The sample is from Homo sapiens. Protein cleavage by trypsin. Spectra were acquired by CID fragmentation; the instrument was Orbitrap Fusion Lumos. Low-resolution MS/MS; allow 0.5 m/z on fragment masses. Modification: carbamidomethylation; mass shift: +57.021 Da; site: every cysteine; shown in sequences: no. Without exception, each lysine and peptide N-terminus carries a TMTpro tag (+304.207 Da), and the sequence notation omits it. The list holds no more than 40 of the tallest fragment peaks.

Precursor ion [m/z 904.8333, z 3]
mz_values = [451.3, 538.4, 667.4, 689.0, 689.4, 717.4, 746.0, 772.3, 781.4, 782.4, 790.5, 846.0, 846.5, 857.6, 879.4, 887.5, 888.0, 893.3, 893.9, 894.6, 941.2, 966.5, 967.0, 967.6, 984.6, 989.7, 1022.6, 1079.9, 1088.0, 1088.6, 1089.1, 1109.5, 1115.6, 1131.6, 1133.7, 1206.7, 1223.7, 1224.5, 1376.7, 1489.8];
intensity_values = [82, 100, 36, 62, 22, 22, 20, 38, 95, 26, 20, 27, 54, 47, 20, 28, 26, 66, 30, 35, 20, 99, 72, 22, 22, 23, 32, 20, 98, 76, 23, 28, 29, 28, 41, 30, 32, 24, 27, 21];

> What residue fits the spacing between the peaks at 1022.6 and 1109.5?
The gap is 86.9, which matches serine (S), residue mass 87.0.

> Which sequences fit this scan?
VLSLETSVNELNSQLNESK (very high, 99%)

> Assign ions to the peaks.
451.3: y1, 538.4: y2, 667.4: y3, 689.0: b10++, 717.4: b4, 781.4: y4, 782.4: y4 isotope, 790.5: y11++, 846.0: b13++, 846.5: b5, 894.6: y5, 966.5: b15++, 989.7: y15-H2O++, 1022.6: y6, 1088.0: b17++, 1109.5: y7, 1115.6: b8-H2O, 1131.6: b18++, 1133.7: b8, 1206.7: y8-NH3, 1223.7: y8, 1224.5: y8 isotope, 1376.7: b10, 1489.8: b11